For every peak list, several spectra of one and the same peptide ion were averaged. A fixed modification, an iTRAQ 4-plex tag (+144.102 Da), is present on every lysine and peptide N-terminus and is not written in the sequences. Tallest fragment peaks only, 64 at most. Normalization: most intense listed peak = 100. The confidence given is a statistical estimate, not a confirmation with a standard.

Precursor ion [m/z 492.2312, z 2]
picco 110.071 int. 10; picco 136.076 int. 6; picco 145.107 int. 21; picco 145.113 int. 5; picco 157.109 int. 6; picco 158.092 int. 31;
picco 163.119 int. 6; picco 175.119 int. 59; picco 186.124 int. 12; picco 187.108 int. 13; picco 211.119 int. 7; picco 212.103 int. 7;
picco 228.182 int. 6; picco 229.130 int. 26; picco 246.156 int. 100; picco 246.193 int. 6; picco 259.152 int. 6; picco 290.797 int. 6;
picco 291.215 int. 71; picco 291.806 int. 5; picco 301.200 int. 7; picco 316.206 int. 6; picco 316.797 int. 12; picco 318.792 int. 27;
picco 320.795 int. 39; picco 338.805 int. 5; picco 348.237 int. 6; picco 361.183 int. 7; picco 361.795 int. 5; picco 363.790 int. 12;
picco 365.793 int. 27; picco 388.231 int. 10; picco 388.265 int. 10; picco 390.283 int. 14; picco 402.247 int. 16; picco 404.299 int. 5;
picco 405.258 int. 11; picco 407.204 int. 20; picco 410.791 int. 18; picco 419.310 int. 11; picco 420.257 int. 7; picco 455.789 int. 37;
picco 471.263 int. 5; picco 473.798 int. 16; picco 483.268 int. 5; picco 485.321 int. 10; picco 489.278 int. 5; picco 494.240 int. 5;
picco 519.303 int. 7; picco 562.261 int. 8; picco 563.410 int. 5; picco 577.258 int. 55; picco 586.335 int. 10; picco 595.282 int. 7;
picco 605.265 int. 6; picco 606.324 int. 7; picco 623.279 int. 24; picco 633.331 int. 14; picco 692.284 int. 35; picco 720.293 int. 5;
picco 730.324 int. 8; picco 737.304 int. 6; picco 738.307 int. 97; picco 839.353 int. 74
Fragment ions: intact tag 145.107 | y1-18 157.109 | y1-17 158.092 | y1 175.119 | y2-17 229.130 | y2 246.156 | y3 361.183 | b2 407.204 | b3 494.240 | y5 577.258 | a4 595.282 | b4-18 605.265 | b4 623.279 | y6 692.284 | b5-18 720.293 | b5 738.307
Match: FDSEDAR (0.99)
Chemical formula: C38[13C]3H62N11[15N]O16; Explained intensity: 44%; Bonds covered: 6 of 6; Source protein: Vacuolar iron transporter (VIT, Q8I5I0); Location: 138-144; Taxon: Plasmodium falciparum

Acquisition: organism=Plasmodium falciparum. The spectra were recorded with HCD fragmentation.